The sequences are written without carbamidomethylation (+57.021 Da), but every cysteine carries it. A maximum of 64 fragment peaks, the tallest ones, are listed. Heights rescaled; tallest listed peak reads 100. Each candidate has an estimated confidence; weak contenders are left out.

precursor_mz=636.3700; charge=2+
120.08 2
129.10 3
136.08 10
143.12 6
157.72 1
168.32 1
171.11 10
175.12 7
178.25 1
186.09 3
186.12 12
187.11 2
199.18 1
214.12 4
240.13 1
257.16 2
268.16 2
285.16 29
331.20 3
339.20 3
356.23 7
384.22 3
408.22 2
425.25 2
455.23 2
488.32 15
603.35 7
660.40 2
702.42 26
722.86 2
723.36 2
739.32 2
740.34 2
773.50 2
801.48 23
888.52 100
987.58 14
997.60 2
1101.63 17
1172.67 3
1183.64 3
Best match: VANVSVVDLTVR
P(correct): 0.99
Mods: none
Formula: C55H98N16O18
Calculated mass: 1270.7245 Da
Error: +0.7 ppm
Order not fixed by the main ion series: L9-V11
Fragment matches: 143.12 a2, 171.11 b2, 175.12 y1, 186.09 int. AN, 186.12 int. NV-CO, 187.11 int. VS, 214.12 int. NV, 257.16 a3, 285.16 b3, 356.23 a4, 384.22 b4, 488.32 y4, 603.35 y5, 702.42 y6, 801.48 y7, 888.52 y8, 987.58 y9, 1101.63 y10, 1172.67 y11

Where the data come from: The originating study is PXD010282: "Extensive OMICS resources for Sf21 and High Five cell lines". Organisms in this study: Spodoptera frugiperda and Trichoplusia ni. enzyme=trypsin. These are deconvoluted peaks, so an ion of higher charge, the precursor included, can appear at its 1+ m/z.